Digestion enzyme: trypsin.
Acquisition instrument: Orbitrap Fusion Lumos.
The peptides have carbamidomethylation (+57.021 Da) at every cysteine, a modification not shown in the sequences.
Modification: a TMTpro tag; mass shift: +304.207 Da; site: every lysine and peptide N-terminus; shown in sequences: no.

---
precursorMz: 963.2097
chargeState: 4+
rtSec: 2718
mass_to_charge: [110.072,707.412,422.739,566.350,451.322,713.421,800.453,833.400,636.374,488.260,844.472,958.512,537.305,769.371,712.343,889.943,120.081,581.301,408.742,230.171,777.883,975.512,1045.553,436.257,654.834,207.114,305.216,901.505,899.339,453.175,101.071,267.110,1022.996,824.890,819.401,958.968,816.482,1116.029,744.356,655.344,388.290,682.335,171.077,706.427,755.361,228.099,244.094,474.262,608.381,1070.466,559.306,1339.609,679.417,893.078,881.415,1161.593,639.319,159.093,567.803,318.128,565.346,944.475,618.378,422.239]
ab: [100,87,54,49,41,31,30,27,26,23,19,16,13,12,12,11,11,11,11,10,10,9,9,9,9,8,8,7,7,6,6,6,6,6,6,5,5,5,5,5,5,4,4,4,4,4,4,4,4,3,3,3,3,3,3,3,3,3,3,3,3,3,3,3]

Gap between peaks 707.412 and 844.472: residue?
The match is histidine (H): gap 137.060, residue mass 137.059.

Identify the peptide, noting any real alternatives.
MTVAHMWFDNQIHEADTTEDQSGTSFDK - near certain

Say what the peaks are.
451.322: y1
566.350: y2
713.421: y3
800.453: y4
901.505: y5
1045.553: y7
436.257: b1
537.305: b2
636.374: b3
707.412: b4
844.472: b5
422.739: b5^2
975.512: b6
488.260: b6^2
1161.593: b7
581.301: b7^2
654.834: b8^2
712.343: b9^2
769.371: b10^2
833.400: b11^2
889.943: b12^2
639.319: b13^3
1022.996: b14^2
682.335: b14^3
1116.029: b16^2
744.356: b16^3
893.078: b20^3
824.890: b11-17^2
608.381: a3
679.417: a4
816.482: a5
244.094: internal-DQ
267.110: internal-HE
318.128: internal-MW
453.175: internal-HEAD
101.071: Imm-Q
110.072: Imm-H
120.081: Imm-F
159.093: Imm-W
305.216: tag ion

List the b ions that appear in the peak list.
b1, b2, b3, b4, b5, b6, b7, b8, b9, b10, b11, b12, b13, b14, b16 and b20.

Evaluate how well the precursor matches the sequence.
The error is +4.9 ppm, given a calculated m/z of 963.2050.